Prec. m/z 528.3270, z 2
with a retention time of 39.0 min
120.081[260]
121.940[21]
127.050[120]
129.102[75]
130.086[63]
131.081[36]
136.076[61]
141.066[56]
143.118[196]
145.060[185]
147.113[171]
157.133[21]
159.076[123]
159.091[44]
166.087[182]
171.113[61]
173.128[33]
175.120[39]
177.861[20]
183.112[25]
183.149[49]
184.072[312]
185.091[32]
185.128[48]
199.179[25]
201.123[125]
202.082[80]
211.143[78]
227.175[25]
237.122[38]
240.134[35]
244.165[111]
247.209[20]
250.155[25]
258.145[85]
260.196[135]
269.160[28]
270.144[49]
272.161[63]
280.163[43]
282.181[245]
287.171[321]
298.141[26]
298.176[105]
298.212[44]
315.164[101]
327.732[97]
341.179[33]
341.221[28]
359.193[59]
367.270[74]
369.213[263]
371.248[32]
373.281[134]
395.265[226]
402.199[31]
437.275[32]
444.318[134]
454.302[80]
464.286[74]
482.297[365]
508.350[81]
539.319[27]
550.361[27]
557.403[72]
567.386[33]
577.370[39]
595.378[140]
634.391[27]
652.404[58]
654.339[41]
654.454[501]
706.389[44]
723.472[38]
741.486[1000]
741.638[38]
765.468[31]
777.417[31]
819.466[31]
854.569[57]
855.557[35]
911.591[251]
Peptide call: (carb)-TGISPLALIK
Estimated confidence: fairly confident, 85%
Modifications: carbamylation on the N-terminus
Formula: C48H86N12O14
Calculated mass: 1054.6386 Da
Precursor error: +0.8 ppm
Share of listed intensity explained: 68%
Bonds covered: 9 of 9
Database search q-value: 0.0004
Protein: Apolipoprotein B-100 (APOB, P04114)
Location: 220-229
Observed mass: 1054.639 Da
Peak identities: y1-18 at 129.102; y1-17 at 130.086; internal GI-28 at 143.118; b1 at 145.060; y1 at 147.113; internal LA-28 at 157.133; internal GI at 171.113; internal IS-28 at 173.128; internal IS-18 at 183.112; internal PL-28 at 183.149; b2-18 at 184.072; internal SP at 185.091; internal LA at 185.128; internal LI-28 at 199.179; internal IS at 201.123; b2 at 202.082; internal PL at 211.143; internal LI at 227.175; internal GIS-18 at 240.134; internal GIS at 258.145; y2 at 260.196; internal ISP-18 at 280.163; internal PLA at 282.181; a3 at 287.171; internal ISP at 298.176; internal LAL at 298.212; b3 at 315.164; y6^2+ at 327.732; internal SPLA at 369.213; y7^2+ at 371.248; y3 at 373.281; internal PLAL at 395.265; b4 at 402.199; y4 at 444.318; internal PLALI at 508.350; y5 at 557.403; y6 at 654.454; y7-18 at 723.472; y7 at 741.486; y8 at 854.569; y9 at 911.591

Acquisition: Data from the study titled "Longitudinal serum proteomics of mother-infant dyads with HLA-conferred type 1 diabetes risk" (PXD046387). Sample organism: Homo sapiens. Sample conditions: material: serum; clinical group: HLA-conferred type 1 diabetes risk; time: time of delivery. The digestion used trypsin. Fragmentation: HCD; instrument: Q Exactive HF.